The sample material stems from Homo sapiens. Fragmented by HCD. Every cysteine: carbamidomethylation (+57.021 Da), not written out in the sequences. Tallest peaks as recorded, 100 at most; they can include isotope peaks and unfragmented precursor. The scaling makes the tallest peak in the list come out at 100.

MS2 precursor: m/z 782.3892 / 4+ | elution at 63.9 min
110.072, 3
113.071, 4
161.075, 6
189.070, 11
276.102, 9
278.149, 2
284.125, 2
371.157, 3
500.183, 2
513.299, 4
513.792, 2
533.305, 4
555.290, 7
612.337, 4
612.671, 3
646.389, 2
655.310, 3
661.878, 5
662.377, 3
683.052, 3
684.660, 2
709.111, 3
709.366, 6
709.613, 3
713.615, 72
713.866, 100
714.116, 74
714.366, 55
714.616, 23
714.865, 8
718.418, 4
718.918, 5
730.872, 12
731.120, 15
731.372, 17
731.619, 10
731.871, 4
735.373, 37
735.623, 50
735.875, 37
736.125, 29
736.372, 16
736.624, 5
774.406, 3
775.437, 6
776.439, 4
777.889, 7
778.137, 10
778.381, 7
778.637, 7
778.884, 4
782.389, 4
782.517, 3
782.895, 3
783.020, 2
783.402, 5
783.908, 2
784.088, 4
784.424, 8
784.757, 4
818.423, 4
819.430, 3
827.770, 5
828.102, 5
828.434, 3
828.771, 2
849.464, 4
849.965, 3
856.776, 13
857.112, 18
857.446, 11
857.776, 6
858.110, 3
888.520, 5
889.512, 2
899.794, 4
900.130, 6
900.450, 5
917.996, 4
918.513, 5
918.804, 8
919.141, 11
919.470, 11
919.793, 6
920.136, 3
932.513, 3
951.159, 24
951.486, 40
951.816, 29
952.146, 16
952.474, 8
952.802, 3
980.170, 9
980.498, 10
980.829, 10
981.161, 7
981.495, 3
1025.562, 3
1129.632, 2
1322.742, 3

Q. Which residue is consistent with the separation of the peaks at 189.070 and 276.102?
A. The gap is 87.032, which matches serine (S), residue mass 87.032.

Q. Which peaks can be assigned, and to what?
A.
* 713.866 = y(26)^4 iso1
* 714.116 = y(26)^4 iso2
* 713.615 = y(26)^4
* 714.366 = y(26)^4 iso3
* 735.623 = y(27)^4 iso1
* 951.486 = y(26)^3 iso1
* 735.373 = y(27)^4
* 735.875 = y(27)^4 iso2
* 736.125 = y(27)^4 iso3
* 951.816 = y(26)^3 iso2
* 951.159 = y(26)^3
* 857.112 = y(23)^3 iso1
* 952.146 = y(26)^3 iso3
* 856.776 = y(23)^3
* 857.446 = y(23)^3 iso2
* 919.470 = y(25)^3 iso2
* 919.141 = y(25)^3 iso1
* 189.070 = b(2)
* 980.498 = y(27)^3 iso1
* 778.137 = prec-17^4
* 980.829 = y(27)^3 iso2
* 276.102 = b(3)
* 980.170 = y(27)^3
* 784.424 = y(21)^3 iso1
* 918.804 = y(25)^3
* 981.161 = y(27)^3 iso3
* 778.381 = prec-17^4 iso1
* 777.889 = prec-18^4
* 778.637 = prec-17^4 iso2
* 775.437 = y(7)
* 857.776 = y(23)^3 iso3
* 900.130 = y(24)^3 iso1
* 161.075 = a(2)
* 827.770 = y(22)^3
* 661.878 = y(12)^2
* 888.520 = y(8)
* 828.102 = y(22)^3 iso1
* 718.918 = y(13)^2 iso1
* 718.418 = y(13)^2
* 778.884 = prec-17^4 iso3
* 899.794 = y(24)^3
* 917.996 = y(16)^2
* 776.439 = y(7) iso1
* 849.464 = y(15)^2
* 784.757 = y(21)^3 iso2
* 784.088 = y(21)^3
* 533.305 = y(5)
* 612.337 = y(16)^3
* 513.299 = y(9)^2
* 782.389 = prec^4
* 828.434 = y(22)^3 iso2
* 849.965 = y(15)^2 iso1
* 662.377 = y(12)^2 iso1
* 683.052 = y(18)^3
* 1322.742 = y(12)
* 612.671 = y(16)^3 iso1
* 1025.562 = y(9)
* 110.072 = imm H
* 371.157 = int(SPGE)
* 828.771 = y(22)^3 iso3
* 284.125 = int(PGE)
* 646.389 = y(6)

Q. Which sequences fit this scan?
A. GMSPGESMSTDLVHFDIPSIHIELGSTLR - very high, 99%